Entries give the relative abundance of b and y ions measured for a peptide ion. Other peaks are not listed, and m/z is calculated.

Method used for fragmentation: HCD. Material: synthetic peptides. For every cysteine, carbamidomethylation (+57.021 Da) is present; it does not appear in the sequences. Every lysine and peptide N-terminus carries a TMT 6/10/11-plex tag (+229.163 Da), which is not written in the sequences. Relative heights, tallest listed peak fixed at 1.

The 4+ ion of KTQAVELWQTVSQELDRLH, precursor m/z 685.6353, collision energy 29
156.077 (0.46) y1
213.135 (0.10) y3 2+
269.161 (0.03) y2
391.711 (0.03) y6 2+
425.262 (0.13) y3
444.289 (0.03) b4 2+
455.741 (0.07) y7 2+
493.824 (0.07) b5 2+
499.257 (0.31) y8 2+
540.289 (0.16) y4
548.791 (0.06) y9 2+
558.345 (0.28) b6 2+
599.315 (0.12) y10 2+
614.887 (1.00) b7 2+
653.373 (0.27) y5
663.344 (0.03) y11 2+
707.927 (0.73) b8 2+
771.956 (0.42) b9 2+
782.416 (0.27) y6
822.480 (0.45) b10 2+
824.460 (0.37) b17 3+
862.155 (0.60) b18 3+
872.014 (0.09) b11 2+
910.474 (0.19) y7
915.530 (0.07) b12 2+
997.506 (0.58) y8
1096.575 (0.12) y9
1197.622 (0.10) y10

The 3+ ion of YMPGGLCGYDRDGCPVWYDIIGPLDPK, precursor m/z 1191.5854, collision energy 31
376.276 (0.03) y1
393.234 (0.08) b1
473.328 (1.00) y2
524.274 (0.16) b2
588.355 (0.03) y3
798.492 (0.05) y5
807.866 (0.09) b12 2+
848.454 (0.01) b6
855.514 (0.14) y6
916.392 (0.01) b14 2+
964.918 (0.01) b15 2+
968.598 (0.04) y7
1014.452 (0.03) b16 2+
1081.682 (0.04) y8
1107.492 (0.02) b17 2+
1115.580 (0.03) y17 2+
1196.709 (0.02) y9
1246.537 (0.10) b19 2+
1303.079 (0.03) b20 2+
1343.596 (0.05) b10
1359.621 (0.03) b21 2+
1388.132 (0.02) b22 2+
1550.714 (0.04) b25 2+
1614.724 (0.01) b12

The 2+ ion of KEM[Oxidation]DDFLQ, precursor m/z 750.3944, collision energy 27
147.076 (0.17) y1
260.160 (0.09) y2
407.229 (0.01) y3
489.770 (0.28) b4 2+
547.284 (0.63) b5 2+
587.428 (0.03) b1
620.818 (0.41) b6 2+
677.360 (1.00) b7 2+
716.471 (0.02) b2
1093.560 (0.01) b5
1240.628 (0.02) b6
1353.712 (0.03) b7